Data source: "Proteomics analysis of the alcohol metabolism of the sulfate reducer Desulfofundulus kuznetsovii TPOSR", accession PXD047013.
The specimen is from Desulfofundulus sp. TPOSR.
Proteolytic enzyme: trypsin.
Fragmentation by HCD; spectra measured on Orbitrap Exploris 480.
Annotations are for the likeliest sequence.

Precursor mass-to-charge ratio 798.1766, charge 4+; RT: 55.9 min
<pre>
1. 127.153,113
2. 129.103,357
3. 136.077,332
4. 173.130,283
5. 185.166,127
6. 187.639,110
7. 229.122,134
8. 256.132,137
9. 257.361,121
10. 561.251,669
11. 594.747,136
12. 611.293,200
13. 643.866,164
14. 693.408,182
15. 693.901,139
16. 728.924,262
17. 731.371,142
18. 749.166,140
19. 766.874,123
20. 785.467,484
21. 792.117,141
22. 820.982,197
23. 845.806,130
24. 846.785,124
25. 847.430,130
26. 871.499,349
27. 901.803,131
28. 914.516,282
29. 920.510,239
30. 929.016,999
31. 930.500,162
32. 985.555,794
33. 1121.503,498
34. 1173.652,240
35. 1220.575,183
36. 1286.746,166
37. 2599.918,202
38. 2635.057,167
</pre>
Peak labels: y17²⁺ at 929.02 | y18²⁺ at 985.56 | b4 at 561.25 | b10 at 1121.50 | y7 at 785.47 | y16²⁺ at 871.50 | imm Y at 136.08 | y8 at 914.52 | y13²⁺ at 728.92 | y10 at 1173.65 | y17-NH3²⁺ at 920.51 | y15²⁺ at 820.98 | b11 at 1220.58 | y12²⁺ at 693.41 | y11 at 1286.75 | y11²⁺ at 643.87 | b6 at 731.37 | internal LD at 229.12
Peptide: YIHM[+15.9949]GLTSSDVLDTALAVLMKEAGQQILR - strong, 90%
Theoretical neutral mass: 3188.6574 Da
Precursor error: +6.2 ppm
Intensity explained: 67%
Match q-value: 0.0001
Protein: Adenylosuccinate lyase (SAMN02745219_02436, A0A1M6IVM6)
Protein positions: 87-115